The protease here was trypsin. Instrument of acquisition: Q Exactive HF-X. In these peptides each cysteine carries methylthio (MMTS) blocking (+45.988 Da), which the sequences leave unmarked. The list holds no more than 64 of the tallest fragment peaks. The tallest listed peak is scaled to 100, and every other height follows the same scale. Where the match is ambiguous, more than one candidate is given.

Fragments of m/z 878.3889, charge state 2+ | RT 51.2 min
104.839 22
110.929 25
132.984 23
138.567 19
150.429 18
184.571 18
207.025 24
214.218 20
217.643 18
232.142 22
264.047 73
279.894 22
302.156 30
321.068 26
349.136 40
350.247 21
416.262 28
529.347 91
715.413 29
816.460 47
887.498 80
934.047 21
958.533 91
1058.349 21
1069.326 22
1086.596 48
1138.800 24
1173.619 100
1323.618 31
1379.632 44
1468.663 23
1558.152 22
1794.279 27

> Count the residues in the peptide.
The peptide has 19 residues.

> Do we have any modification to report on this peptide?
None.

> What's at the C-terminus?
R = arginine.

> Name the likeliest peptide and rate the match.
CGGLGCSGAAATADLALGR
Match probability: 0.99

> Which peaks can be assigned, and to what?
232.14 y2
416.26 y4
529.35 y5
715.41 y7
816.46 y8
887.50 y9
958.53 y10
1086.60 y12
1173.62 y13
1379.63 y15
207.03 b2
264.05 b3